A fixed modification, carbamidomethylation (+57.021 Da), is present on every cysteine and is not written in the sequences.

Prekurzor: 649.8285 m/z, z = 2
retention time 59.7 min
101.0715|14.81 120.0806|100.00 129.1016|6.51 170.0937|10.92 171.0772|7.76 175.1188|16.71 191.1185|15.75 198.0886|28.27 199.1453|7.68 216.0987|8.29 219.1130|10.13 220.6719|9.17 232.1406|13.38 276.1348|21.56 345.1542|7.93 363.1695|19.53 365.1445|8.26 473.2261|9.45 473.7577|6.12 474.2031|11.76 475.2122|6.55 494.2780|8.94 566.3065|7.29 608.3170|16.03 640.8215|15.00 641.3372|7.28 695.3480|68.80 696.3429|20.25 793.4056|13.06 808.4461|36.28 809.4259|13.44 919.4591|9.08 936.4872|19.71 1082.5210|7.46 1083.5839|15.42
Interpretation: QSFQISNYVGR
Match confidence: 0.80
Competing matches: QSFQLSNYVGR (prob. 0.15)
Fragment annotation (best match):
mz,ion
101.0715,a1
120.0806,F immonium
175.1188,y1
198.0886,b2-H2O
216.0987,b2
232.1406,y2
276.1348,int. FQ
345.1542,b3-H2O
363.1695,b3
365.1445,int. SNY
474.2031,b4-NH3
494.2780,y4
608.3170,y5
640.8215,precursor-H2O^2+
695.3480,y6
808.4461,y7
919.4591,y8-NH3
936.4872,y8

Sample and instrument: This one is from Streptococcus pneumoniae TIGR4. Experimental condition: strain: TIGR4; material: purified 70S ribosome; genotype: wild type; extract: in-gel trypsin digest, three gel slices. The sample was digested using trypsin. MS used: Q Exactive HF.